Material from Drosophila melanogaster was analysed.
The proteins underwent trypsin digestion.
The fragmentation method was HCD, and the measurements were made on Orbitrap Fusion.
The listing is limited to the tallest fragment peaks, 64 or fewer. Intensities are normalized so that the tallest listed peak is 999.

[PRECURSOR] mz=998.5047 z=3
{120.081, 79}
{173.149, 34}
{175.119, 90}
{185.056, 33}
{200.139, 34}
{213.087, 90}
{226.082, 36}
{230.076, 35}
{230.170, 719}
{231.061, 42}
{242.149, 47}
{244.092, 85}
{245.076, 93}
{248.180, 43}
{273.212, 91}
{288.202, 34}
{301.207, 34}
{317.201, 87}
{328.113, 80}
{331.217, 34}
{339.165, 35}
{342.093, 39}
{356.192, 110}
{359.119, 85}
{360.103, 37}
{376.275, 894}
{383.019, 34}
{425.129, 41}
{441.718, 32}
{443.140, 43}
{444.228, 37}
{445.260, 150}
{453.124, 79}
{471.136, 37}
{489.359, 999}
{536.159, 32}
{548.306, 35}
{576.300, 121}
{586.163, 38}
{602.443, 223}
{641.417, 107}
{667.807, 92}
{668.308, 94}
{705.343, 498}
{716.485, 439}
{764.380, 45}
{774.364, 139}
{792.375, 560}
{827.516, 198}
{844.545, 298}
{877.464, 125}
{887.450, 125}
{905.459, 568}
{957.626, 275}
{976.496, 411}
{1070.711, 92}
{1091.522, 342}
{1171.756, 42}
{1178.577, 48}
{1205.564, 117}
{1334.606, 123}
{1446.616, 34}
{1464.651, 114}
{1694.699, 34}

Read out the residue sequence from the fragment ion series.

Precursor m/z 998.5047 at 3+ works out to 2992.492 Da neutral mass.

From a start of water plus a proton (19.018), the y ions read from the C-terminal end:
y1 376.275: +357.257 = K(+229.16)
y2 489.359: +113.084 = L/I
y3 602.443: +113.084 = L/I
y4 716.485: +114.042 = N
y5 844.545: +128.060 = Q
y6 957.626: +113.081 = L/I
y7 1070.711: +113.085 = L/I
y8 1171.756: +101.045 = T
From the last y ion to the whole peptide (MH+): 1821.74 = a gap (residues unknown)

b ladder (N-terminus first), start = proton (1.007):
b1 317.201: +316.194 = S with the terminal +229.16
b2 445.260: +128.059 = Q
b3 576.300: +131.040 = M
b4 705.343: +129.043 = E
b5 792.375: +87.032 = S
b6 905.459: +113.084 = L/I
b7 976.496: +71.037 = A
b8 1091.522: +115.026 = D
b9 1205.564: +114.042 = N
b10 1334.606: +129.042 = E

Between the cleavages of b 1334.606 and y 1171.756, by the precursor mass: 488.14 = a gap (residues unknown)

Result: (+229.16)-SQMESLADNE[488.14]TLLQNLLK(+229.16), incomplete where a mass is shown. I and L are not distinguished.

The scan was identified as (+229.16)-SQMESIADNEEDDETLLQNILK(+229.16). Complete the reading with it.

The gap of 488.14 is EDDE, calculated 488.139.
Whole peptide: calculated 2992.495 Da, measured 2992.492.

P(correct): 0.99
Marked peaks: internal NE-H2O (226.082); internal DN (230.076); cleaved tag (230.170); internal DD (231.061); internal LQ (242.149); internal NE (244.092); internal ED (245.076); b1 (317.201); internal EDD-H2O (342.093); internal LQN (356.192); internal DNE (359.119); internal EDD (360.103); y1 (376.275); b2 (445.260); y2 (489.359); a3 (548.306); b3 (576.300); y3 (602.443); b4 (705.343); y4 (716.485); a5 (764.380); b5-H2O (774.364); b5 (792.375); y5-NH3 (827.516); y5 (844.545); a6 (877.464); b6-H2O (887.450); b6 (905.459); y6 (957.626); b7 (976.496); y7 (1070.711); b8 (1091.522); y8 (1171.756); b9 (1205.564); b10 (1334.606); b11-NH3 (1446.616)